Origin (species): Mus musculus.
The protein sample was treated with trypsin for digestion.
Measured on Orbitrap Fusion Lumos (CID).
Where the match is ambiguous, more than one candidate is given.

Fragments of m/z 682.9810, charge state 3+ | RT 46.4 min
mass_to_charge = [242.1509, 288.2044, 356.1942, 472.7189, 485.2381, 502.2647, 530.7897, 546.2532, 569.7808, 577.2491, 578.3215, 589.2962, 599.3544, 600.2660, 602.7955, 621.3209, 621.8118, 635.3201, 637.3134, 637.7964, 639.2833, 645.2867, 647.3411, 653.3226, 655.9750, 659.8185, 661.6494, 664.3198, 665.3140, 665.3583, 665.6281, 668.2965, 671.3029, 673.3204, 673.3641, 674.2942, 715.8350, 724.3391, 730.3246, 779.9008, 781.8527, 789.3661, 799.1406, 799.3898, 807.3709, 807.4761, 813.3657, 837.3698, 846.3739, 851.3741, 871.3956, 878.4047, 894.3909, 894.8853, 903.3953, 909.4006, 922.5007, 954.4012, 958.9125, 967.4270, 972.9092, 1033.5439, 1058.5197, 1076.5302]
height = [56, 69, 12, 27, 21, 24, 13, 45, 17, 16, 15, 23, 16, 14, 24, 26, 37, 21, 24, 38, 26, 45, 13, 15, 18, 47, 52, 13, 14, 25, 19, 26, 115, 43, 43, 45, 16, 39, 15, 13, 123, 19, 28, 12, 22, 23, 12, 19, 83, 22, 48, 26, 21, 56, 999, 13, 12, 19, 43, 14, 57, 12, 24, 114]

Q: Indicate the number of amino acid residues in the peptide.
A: 17 residues long.

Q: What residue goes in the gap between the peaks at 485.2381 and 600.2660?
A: Observed difference: 115.0279. Matching residue: aspartate (D). Residue mass: 115.0269.

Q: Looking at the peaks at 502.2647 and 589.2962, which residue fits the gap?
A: Delta = 87.0315; match: serine (S) (residue mass 87.0320).

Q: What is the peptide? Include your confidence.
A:
#1 LQNEDENIFHM[Oxidation]ASPTER (0.99)

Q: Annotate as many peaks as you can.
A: [(502.2647, "y4"), (589.2962, "y5 +S"), (807.3709, "y7 +M[Oxidation]A"), (472.7189, "y8(2+) +H"), (546.2532, "y9(2+) +F"), (602.7955, "y10(2+) +I"), (659.8185, "y11(2+) +N"), (724.3391, "y12(2+) +E"), (781.8527, "y13(2+) +D"), (846.3739, "y14(2+) +E"), (903.3953, "y15(2+) +N"), (967.4270, "y16(2+) +Q"), (645.2867, "y16(3+)"), (242.1509, "b2 +LQ"), (356.1942, "b3 +N"), (485.2381, "b4 +E"), (600.2660, "b5 +D"), (789.3661, "y7-18"), (837.3698, "y14-18(2+)"), (871.3956, "y15-64(2+)"), (894.3909, "y15-18(2+)"), (894.8853, "y15-17(2+)"), (958.9125, "y16-17(2+)"), (661.6494, "precursor-64(3+)")]